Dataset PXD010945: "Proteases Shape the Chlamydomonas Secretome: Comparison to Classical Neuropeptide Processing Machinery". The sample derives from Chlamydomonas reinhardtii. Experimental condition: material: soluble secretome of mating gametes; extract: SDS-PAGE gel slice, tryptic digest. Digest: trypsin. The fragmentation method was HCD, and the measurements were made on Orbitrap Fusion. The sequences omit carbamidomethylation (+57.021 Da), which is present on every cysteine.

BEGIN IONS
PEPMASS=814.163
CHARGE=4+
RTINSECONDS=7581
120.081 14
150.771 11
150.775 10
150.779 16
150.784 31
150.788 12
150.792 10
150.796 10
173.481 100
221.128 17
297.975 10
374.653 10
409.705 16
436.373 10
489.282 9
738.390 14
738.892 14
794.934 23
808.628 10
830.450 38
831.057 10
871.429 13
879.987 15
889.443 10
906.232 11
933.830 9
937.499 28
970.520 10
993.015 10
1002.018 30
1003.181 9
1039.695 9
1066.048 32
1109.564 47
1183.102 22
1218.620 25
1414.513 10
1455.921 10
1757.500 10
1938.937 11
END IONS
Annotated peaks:
| m/z | ion |
|---|---|
| 120.081 | imm(F) |
| 221.128 | a2 |
| 738.390 | y12^2 |
| 738.892 | y12^2 M+1 |
| 794.934 | y13^2 |
| 830.450 | y14^2 |
| 871.429 | b9-H2O |
| 879.987 | y15^2 |
| 889.443 | b9 |
| 937.499 | y16^2 |
| 993.015 | y17-H2O^2 |
| 1002.018 | y17^2 |
| 1066.048 | y19^2 |
| 1109.564 | y20^2 |
| 1183.102 | y21^2 |
| 1218.620 | y22^2 |
Proposed sequence: TFGNDVAIAFSGAEDVALIEYAHLTGRPYR (prob. 90%)
Mods: none; Chemical formula: C147H221N39O45; Cleavages seen: 10 of 29; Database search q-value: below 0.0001; Residues the ladder does not order: T1-I8, G12-A13, I19-R30